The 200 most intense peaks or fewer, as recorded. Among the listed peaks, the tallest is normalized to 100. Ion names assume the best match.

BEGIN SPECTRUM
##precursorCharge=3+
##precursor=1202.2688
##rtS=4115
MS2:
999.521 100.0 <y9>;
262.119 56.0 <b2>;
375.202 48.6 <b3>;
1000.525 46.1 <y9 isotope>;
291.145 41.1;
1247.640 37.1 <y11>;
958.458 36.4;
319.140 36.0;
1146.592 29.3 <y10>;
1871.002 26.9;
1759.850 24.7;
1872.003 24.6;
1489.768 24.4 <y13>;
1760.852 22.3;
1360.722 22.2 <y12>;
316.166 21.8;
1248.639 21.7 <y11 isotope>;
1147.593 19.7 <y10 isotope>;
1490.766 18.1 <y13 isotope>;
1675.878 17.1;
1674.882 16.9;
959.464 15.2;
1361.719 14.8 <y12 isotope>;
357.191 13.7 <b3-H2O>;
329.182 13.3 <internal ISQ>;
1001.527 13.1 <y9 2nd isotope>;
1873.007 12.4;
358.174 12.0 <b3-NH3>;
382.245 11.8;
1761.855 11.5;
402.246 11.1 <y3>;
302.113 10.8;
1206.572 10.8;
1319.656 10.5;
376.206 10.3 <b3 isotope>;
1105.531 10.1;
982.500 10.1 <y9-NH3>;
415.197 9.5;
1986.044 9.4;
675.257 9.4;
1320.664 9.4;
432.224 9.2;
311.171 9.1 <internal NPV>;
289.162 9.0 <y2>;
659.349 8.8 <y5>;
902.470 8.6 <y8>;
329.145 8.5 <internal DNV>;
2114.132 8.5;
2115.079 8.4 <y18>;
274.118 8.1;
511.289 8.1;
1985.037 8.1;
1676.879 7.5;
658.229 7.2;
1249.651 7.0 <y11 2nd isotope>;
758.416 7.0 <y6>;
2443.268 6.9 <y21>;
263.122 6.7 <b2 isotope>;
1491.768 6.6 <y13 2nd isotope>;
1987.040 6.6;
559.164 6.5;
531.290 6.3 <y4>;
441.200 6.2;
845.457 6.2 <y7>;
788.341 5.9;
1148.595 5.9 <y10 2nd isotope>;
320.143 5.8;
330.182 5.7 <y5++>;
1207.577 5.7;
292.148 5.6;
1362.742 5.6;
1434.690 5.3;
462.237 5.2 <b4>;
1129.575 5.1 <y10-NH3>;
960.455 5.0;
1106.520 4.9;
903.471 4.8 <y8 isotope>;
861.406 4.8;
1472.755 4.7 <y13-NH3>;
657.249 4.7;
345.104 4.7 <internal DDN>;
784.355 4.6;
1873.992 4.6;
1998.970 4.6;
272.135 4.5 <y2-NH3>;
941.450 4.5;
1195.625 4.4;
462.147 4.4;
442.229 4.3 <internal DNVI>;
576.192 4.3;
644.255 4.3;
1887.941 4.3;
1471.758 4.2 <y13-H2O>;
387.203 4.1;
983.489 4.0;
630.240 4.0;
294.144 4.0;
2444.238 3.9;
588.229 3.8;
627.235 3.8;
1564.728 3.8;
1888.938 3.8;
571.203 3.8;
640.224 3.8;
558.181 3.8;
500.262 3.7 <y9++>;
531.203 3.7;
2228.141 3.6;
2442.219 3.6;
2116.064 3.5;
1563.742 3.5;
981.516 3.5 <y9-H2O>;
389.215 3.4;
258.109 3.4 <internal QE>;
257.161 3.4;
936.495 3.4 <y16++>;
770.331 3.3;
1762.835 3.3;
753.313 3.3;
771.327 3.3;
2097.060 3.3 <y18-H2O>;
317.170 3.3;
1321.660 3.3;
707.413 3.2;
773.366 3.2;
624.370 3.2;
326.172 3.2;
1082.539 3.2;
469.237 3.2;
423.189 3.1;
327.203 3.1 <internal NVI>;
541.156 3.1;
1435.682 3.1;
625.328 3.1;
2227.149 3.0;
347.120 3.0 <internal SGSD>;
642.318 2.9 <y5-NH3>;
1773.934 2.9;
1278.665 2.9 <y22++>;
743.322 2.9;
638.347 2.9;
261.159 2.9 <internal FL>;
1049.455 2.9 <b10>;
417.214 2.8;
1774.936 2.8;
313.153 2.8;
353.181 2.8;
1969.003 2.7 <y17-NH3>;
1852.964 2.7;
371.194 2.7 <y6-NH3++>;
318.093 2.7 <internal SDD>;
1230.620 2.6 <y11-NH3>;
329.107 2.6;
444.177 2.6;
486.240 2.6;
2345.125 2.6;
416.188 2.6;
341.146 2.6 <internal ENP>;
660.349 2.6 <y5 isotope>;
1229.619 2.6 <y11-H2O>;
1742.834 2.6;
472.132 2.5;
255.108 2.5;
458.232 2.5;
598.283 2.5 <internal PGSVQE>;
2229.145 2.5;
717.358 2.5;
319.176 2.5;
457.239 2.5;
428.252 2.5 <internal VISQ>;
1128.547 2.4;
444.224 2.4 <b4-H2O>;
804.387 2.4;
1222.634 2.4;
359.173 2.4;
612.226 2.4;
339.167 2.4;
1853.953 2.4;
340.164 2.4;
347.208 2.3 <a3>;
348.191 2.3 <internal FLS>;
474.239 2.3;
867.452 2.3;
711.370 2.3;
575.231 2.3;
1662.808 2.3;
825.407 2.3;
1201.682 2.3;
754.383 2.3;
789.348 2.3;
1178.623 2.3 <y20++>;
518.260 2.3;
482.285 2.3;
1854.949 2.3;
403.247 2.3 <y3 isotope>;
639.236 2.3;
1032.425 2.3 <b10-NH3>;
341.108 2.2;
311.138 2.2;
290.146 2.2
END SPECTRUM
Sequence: NFLSGSDDNVISQIENPVK[+58.0055]ELTFPGSVQEINR (0.70)

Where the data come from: The proteins were cleaved with trypsin. Ions fragmented via HCD.